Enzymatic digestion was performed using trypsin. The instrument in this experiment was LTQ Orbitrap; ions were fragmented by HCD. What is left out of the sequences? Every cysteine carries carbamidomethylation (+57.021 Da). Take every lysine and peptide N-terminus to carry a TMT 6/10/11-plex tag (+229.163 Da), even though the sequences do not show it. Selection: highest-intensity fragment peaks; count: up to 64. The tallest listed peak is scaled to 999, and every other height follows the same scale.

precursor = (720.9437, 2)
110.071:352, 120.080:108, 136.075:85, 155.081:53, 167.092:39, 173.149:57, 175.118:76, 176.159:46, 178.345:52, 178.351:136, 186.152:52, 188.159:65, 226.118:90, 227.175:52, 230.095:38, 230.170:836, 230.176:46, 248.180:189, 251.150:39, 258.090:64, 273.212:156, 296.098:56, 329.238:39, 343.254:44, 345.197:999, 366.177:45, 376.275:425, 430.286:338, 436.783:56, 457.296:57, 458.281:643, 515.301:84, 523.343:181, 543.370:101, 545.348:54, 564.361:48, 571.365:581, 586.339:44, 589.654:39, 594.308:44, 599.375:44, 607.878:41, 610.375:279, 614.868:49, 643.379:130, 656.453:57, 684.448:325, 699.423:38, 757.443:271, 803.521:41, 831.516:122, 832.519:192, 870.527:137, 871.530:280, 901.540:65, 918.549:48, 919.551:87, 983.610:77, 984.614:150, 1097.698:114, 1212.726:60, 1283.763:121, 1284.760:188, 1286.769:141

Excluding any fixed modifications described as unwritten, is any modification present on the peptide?
Modifications to report: none.

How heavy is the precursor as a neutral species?
Evaluating 2 × (m/z − 1.00728) gives 1439.873 Da.

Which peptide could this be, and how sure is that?
DIILFSFK [99%]

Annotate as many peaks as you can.
345.197 [b1]; 230.170 [intact tag]; 458.281 [b2]; 571.365 [b3]; 376.275 [y1]; 430.286 [a2]; 684.448 [b4]; 610.375 [y3]; 757.443 [y4]; 523.343 [y2]; 870.527 [y5]; 831.516 [b5]; 120.080 [immonium F]; 543.370 [a3]; 983.610 [y6]; 656.453 [a4]; 227.175 [internal II]; 918.549 [b6]; 803.521 [a5]